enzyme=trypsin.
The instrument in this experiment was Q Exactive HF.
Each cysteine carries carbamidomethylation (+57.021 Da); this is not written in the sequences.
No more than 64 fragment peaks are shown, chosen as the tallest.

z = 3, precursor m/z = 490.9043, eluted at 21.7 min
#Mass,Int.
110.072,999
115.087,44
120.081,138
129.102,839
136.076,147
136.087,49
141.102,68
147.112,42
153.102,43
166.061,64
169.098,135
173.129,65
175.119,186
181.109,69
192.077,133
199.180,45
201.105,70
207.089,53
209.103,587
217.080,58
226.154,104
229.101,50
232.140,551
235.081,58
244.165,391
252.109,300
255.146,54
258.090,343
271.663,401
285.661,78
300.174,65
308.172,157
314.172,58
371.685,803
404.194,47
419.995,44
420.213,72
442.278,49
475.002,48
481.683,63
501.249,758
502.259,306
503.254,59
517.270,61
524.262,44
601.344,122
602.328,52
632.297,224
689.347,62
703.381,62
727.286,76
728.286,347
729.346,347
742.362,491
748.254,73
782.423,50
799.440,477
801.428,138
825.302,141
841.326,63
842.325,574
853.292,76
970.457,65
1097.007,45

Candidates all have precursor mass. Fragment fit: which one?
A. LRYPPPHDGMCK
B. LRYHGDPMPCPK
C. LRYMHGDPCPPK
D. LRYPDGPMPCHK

Candidate B. Matched ions (b and y): 2 for A, 12 for B, 4 for C and 1 for D.

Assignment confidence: 99%
Peak identities: [(110.072, "immonium H"), (129.102, "y1-H2O"), (136.076, "immonium Y"), (147.112, "y1"), (226.154, "y2-H2O"), (244.165, "y2"), (285.661, "b4++"), (314.172, "b5++"), (371.685, "b6++"), (404.194, "y3"), (420.213, "b7++"), (501.249, "y4"), (632.297, "y5"), (729.346, "y6"), (742.362, "b6"), (970.457, "b8")]